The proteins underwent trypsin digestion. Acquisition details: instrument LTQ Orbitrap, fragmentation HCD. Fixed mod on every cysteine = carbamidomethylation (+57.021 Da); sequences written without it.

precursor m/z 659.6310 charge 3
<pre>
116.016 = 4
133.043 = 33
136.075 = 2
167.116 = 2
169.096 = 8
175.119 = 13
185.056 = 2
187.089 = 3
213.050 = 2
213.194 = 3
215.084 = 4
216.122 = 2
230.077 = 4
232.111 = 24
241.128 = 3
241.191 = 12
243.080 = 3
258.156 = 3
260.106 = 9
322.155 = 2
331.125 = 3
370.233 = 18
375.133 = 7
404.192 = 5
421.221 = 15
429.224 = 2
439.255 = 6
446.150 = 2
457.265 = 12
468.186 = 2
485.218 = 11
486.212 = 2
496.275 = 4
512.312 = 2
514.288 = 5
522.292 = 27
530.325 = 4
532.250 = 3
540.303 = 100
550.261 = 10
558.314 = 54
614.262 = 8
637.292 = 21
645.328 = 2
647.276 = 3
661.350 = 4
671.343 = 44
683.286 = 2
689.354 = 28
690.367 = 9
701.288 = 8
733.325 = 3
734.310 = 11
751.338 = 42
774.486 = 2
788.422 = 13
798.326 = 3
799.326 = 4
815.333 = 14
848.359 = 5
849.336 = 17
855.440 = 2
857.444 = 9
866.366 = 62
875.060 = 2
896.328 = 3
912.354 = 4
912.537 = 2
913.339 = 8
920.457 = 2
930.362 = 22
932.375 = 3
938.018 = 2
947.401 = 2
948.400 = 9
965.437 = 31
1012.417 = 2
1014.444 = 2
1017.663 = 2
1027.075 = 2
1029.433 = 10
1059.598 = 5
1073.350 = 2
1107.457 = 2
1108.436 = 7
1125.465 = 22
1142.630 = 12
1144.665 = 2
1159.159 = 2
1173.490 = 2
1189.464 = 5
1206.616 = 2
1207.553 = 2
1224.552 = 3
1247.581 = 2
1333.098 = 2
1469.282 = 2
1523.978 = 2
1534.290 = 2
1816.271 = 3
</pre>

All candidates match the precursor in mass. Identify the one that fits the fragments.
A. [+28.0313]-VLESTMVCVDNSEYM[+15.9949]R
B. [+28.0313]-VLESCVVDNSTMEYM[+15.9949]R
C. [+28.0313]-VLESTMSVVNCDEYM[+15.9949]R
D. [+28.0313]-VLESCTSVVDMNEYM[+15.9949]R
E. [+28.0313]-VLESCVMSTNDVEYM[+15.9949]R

A fits best. Matches (b and y ions) = 15 for A, 7 for B, 9 for C, 7 for D and 7 for E.

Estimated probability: 90%
Labelled peaks: 175.12 y_1; 322.16 y_2; 485.22 y_3; 614.26 y_4; 701.29 y_5; 815.33 y_6; 930.36 y_7; 1029.43 y_8; 1189.46 y_9; 241.19 b_2; 370.23 b_3; 457.27 b_4; 558.31 b_5; 689.35 b_6; 788.42 b_7; 258.16 y_2-CH4SO; 421.22 y_3-CH4SO; 550.26 y_4-CH4SO; 637.29 y_5-CH4SO; 683.29 y_5-H2O; 751.34 y_6-CH4SO; 866.37 y_7-CH4SO; 912.35 y_7-H2O; 913.34 y_7-NH3; 965.44 y_8-CH4SO; 1125.47 y_9-CH4SO; 439.26 b_4-H2O; 540.30 b_5-H2O; 671.34 b_6-H2O; 213.19 a_2; 230.08 internal DN; 232.11 internal VC-CO; 260.11 internal VC; 331.13 internal NSE; 375.13 internal CVD; 446.15 internal DNSE; 133.04 Imm-C(cam); 136.08 Imm-Y